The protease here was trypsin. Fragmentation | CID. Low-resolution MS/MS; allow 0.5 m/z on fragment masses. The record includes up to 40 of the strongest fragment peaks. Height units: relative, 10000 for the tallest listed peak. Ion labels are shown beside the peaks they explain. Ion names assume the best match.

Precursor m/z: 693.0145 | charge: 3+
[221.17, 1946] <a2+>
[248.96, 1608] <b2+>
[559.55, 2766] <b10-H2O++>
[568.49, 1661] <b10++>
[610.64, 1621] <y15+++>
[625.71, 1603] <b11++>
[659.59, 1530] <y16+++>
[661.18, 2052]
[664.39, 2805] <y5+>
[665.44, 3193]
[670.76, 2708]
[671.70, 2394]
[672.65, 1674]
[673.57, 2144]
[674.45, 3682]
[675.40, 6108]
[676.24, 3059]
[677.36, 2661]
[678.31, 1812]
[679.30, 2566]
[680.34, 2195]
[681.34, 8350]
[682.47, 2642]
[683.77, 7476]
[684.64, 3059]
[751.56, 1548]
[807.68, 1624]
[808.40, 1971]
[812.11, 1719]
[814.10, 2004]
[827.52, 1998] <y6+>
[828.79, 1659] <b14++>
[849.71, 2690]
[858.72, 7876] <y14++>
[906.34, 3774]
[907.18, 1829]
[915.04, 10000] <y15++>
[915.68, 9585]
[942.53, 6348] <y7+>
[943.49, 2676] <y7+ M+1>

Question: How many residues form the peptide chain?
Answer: 17 residues in total.

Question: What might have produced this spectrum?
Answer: {"TFITNTDKTLDYNEFVR": "99%"}

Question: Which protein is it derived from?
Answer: EF-hand calcium-binding domain-containing protein 6 (CGI_10014601, K1PYF0), residues 700 to 716; the same sequence is also encoded elsewhere (other genes: 3).

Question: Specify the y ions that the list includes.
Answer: y5, y6, y7, y14, y15 and y16.

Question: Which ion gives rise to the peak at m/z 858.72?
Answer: The ion observed at m/z 858.72 is y14++. It represents the last 14 residues (TNTDKTLDYNEFVR), charge 2+.